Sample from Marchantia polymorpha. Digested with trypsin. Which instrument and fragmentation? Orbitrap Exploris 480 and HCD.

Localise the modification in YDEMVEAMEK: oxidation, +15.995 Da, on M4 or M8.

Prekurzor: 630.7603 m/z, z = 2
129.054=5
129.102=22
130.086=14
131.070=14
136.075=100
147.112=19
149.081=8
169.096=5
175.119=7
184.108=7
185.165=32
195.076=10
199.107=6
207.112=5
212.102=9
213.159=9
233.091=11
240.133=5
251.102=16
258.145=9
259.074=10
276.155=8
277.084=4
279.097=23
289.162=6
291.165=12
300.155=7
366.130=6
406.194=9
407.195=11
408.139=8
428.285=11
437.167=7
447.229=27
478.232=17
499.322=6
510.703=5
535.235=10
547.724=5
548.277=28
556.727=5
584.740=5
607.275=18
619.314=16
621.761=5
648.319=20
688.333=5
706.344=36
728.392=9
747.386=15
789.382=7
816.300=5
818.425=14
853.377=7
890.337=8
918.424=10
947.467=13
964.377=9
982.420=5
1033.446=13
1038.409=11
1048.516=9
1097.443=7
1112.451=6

Putting the modification on M4 matches y4 at 478.232, y5 at 607.275 and y6 at 706.344; putting it on M8 does not. M4 bears the modification, and the peptide is YDEM[+15.9949]VEAMEK.

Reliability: almost certain, 99%
What each peak is: 136.075 imm Y, 706.344 y6, 279.097 b2, 129.102 y1-H2O, 147.112 y1, 607.275 y5, 478.232 y4, 251.102 a2, 130.086 y1-NH3, 1033.446 y9-CH4SO, 407.195 y3, 918.424 y8-CH4SO, 258.145 y2-H2O, 408.139 b3, 276.155 y2, 853.377 y7, 1097.443 y9, 789.382 y7-CH4SO, 300.155 internal VEA, 982.420 y8, 688.333 y6-H2O
Likely also present: NPTEAVLEDGSK [z=2] - 212.102 b2, 291.165 y3, 406.194 y4, 535.235 y5, 648.319 y6, 747.386 y7, 818.425 y8, 947.467 y9, 1048.516 y10